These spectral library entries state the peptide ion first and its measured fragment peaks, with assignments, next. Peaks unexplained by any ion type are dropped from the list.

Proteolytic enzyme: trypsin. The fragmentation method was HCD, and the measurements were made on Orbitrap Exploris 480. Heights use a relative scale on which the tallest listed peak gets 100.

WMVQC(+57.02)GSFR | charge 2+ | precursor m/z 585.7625
  {203.121, 7} (internal MV-CO)
  {228.134, 5} (internal VQ)
  {231.116, 3} (internal MV)
  {290.132, 39} (a2)
  {318.127, 28} (b2)
  {322.187, 2} (y2)
  {368.663, 3} (y6-H2O 2+)
  {377.669, 2} (y6 2+)
  {399.186, 2} (b3-H2O)
  {409.219, 2} (y3)
  {417.195, 5} (b3)
  {427.202, 2} (y7 2+)
  {466.241, 9} (y4)
  {528.227, 2} (b4-NH3)
  {577.249, 17} (precursor-NH3 2+)
  {609.245, 2} (y5-NH3)
  {626.270, 33} (y5)
  {736.318, 4} (y6-H2O)
  {737.300, 7} (y6-NH3)
  {754.328, 55} (y6)
  {836.370, 2} (y7-NH3)
  {853.396, 100} (y7)
  {967.415, 2} (y8-NH3)
  {984.437, 43} (y8)
Match probability: 0.99